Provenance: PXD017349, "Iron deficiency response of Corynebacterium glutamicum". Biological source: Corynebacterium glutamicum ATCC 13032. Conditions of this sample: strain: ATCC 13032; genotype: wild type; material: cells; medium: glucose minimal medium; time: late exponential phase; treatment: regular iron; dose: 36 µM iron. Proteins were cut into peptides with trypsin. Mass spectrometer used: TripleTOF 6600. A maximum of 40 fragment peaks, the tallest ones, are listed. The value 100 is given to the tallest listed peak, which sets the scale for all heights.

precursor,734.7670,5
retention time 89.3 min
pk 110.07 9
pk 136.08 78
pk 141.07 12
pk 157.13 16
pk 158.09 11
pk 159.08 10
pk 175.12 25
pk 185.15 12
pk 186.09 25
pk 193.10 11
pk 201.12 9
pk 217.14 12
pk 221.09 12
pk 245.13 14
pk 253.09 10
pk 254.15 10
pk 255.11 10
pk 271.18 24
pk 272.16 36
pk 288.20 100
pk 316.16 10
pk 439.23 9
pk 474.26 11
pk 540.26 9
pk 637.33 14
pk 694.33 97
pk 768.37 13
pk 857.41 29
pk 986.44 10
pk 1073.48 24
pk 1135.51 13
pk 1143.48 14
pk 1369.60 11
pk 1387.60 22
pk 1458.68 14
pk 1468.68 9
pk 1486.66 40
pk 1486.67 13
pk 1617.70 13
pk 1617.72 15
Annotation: 288.20: y2 | 136.08: Y immonium | 272.16: int. AIS | 857.41: y7 | 175.12: y1 | 186.09: b3 | 271.18: y2-NH3 | 1073.48: y9 | 245.13: int. PF | 637.33: y5 | 217.14: int. PF-CO | 158.09: a3 | 474.26: y4 | 253.09: int. DH | 316.16: int. PFA | 986.44: y8 | 159.08: int. SA | 254.15: int. AIS-H2O | 201.12: int. IS | 439.23: b6-H2O | 540.26: int. PFASH | 110.07: H immonium
Proposed sequence: GGAISAIVPFASHIDHTEHDVMVVISEYGYADLR
Posterior probability: 60%
Other candidates: -